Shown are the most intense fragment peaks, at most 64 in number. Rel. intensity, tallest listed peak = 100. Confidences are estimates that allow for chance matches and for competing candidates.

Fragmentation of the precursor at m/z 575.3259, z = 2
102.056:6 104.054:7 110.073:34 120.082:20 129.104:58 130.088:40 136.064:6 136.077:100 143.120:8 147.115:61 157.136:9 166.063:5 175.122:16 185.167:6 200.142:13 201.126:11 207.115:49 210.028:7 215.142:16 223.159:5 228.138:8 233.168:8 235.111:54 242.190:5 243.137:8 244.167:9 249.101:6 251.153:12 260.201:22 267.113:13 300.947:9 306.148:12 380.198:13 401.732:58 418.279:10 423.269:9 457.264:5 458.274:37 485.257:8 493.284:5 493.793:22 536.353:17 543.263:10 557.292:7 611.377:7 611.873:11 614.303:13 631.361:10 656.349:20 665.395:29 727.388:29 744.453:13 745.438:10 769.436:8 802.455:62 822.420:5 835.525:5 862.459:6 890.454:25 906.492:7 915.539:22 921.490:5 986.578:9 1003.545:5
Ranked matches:
1. YAIHELYLK (confidence 99%)
Elemental formula: C56H84N12O14
Calculated monoisotopic mass: 1148.6230 Da
Precursor error: +12.4 ppm
Intensity explained: 76%
Backbone bonds with an ion: 8 of 8
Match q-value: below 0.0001
Neutral mass: 1148.637 Da
Annotated peaks: 102.056 imm(E), 110.073 imm(H), 129.104 y1-H2O, 130.088 y1-NH3, 136.077 imm(Y), 147.115 y1, 207.115 a2, 215.142 internal-EL-CO, 223.159 internal-IH-CO, 235.111 b2, 242.190 y2-H2O, 243.137 internal-EL, 249.101 internal-HE-H2O, 251.153 internal-IH, 260.201 y2, 267.113 internal-HE, 380.198 internal-IHE, 401.732 y6++, 423.269 y3, 457.264 a4, 458.274 y7++, 485.257 b4, 493.284 internal-IHEL, 493.793 y8++, 536.353 y4, 543.263 internal-HELY, 614.303 b5, 665.395 y5, 727.388 b6, 802.455 y6, 862.459 a7, 890.454 b7, 915.539 y7, 986.578 y8, 1003.545 b8

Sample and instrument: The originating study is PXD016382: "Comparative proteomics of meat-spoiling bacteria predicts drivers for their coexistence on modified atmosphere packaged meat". Recorded for this sample: material: bacterial cells; medium: meat simulation medium; time: exponential growth phase. The digest was prepared with trypsin. Instrument and fragmentation method: Q Exactive HF-X, HCD.